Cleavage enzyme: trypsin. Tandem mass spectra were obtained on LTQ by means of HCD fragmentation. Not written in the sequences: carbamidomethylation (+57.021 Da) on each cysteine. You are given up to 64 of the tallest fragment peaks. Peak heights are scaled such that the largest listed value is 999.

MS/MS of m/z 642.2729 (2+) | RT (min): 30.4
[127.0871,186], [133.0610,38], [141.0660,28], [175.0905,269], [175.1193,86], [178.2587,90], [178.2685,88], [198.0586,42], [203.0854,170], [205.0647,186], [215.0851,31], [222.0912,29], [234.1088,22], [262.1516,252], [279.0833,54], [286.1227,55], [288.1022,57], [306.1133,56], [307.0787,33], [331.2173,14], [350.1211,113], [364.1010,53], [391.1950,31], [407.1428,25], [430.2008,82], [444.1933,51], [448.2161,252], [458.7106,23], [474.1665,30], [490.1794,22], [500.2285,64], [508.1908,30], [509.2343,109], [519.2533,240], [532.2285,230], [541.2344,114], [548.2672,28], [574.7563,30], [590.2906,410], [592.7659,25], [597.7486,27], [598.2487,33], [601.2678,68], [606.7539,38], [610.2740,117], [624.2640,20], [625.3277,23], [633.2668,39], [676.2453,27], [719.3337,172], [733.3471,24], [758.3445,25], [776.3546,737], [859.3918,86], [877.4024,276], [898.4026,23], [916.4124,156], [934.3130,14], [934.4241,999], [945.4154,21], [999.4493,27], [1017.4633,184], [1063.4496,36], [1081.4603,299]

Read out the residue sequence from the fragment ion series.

Taking the precursor at m/z 642.2729 with its charge of 2+, we get a neutral mass of 1282.531 Da.

With water plus a proton (19.018) as the starting point, the y ladder from the C-terminus reads:
y1 175.1193: +156.1015 = R
y2 262.1516: +87.0323 = S
y3 391.1950: +129.0434 = E
y4 448.2161: +57.0211 = G
y5 519.2533: +71.0372 = A
y6 590.2906: +71.0373 = A
y7 719.3337: +129.0431 = E
y8 776.3546: +57.0209 = G
y9 877.4024: +101.0478 = T
y10 934.4241: +57.0217 = G
y11 1081.4603: +147.0362 = M(+15.99)
MH+ exceeds the last y ion by 202.08, corresponding to a gap, perhaps A + M, or D + S, or T + T

b ladder as read from the N-terminus, with a proton (1.007) as the base:
b2 203.0854: +202.0781 = a gap, perhaps A + M, or D + S, or T + T
b3 350.1211: +147.0357 = M(+15.99)
b4 407.1428: +57.0217 = G
b5 508.1908: +101.0480 = T

These steps get as far as (202.0781 Da)M(ox)GTGEAAGESR, leaving the gaps open.

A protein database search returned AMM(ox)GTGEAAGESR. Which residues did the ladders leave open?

202.0781: AM, 202.078 by calculation
Its calculated mass is 1282.528 Da, and the precursor gives 1282.531.

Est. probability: 99%
Explained peaks:
175.0905	a2
175.1193	y1
203.0854	b2
205.0647	int M(ox)G
262.1516	y2
279.0833	int MM(ox)
286.1227	b3-CH4SO
288.1022	int M(ox)GT-H2O
306.1133	int M(ox)GT
350.1211	b3
391.1950	y3
407.1428	b4
430.2008	y4-H2O
444.1933	b5-CH4SO
448.2161	y4
458.7106	y10-H2O(2+)
490.1794	b5-H2O
508.1908	b5
509.2343	y11-CH4SO(2+)
519.2533	y5
532.2285	y11-H2O(2+)
541.2344	y11(2+)
574.7563	y12-CH4SO(2+)
590.2906	y6
597.7486	y12-H2O(2+)
598.2487	y12-H2O(2+) M+1
606.7539	y12(2+)
610.2740	p-CH4SO(2+)
633.2668	p-H2O(2+)
676.2453	b7-H2O
719.3337	y7
758.3445	y8-H2O
776.3546	y8
859.3918	y9-H2O
877.4024	y9
916.4124	y10-H2O
934.4241	y10
1017.4633	y11-CH4SO
1063.4496	y11-H2O
1081.4603	y11